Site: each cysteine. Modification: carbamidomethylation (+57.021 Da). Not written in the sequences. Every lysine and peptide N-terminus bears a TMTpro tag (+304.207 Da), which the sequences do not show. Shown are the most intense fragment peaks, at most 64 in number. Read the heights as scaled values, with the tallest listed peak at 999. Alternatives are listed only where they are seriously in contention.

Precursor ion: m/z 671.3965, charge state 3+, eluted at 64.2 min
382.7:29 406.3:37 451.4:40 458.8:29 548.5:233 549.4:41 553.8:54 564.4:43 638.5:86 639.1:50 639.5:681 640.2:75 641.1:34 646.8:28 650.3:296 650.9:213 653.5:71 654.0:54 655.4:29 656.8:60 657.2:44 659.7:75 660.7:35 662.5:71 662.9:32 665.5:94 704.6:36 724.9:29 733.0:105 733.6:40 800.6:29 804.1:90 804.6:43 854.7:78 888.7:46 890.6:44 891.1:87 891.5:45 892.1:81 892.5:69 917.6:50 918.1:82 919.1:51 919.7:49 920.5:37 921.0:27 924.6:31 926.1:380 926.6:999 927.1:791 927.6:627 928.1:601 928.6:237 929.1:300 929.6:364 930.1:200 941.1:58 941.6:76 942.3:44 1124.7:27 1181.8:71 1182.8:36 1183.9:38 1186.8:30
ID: TGTLSCTVALRPK, probability 90%
Modified residues: only the fixed ones; Precursor error: -3.4 ppm; Backbone bonds with an ion: 7 of 12; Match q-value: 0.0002; From protein: Endoglin (ENG, P17813); Position in protein: 544-556
Peak identities: 451.4 (y1); 548.5 (y2); 704.6 (y3); 888.7 (y5); 804.1 (y12++); 406.3 (b1); 564.4 (b3); 924.6 (b6); 1124.7 (b8); 733.0 (b11++); 665.5 (precursor-H2O+++); 549.4 (y2 isotope)

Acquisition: Source species: Homo sapiens. The sample: material: cultured cells; extract: OOPS interface (RNA-bound proteins); mixed conditions: mesothelioma patient-derived cell lines 7T, 8T, 13T and healthy primary control cells. Digestion enzyme: trypsin. Instrument: Orbitrap Fusion Lumos (fragmentation by CID). Low-resolution MS/MS; allow 0.5 m/z on fragment masses.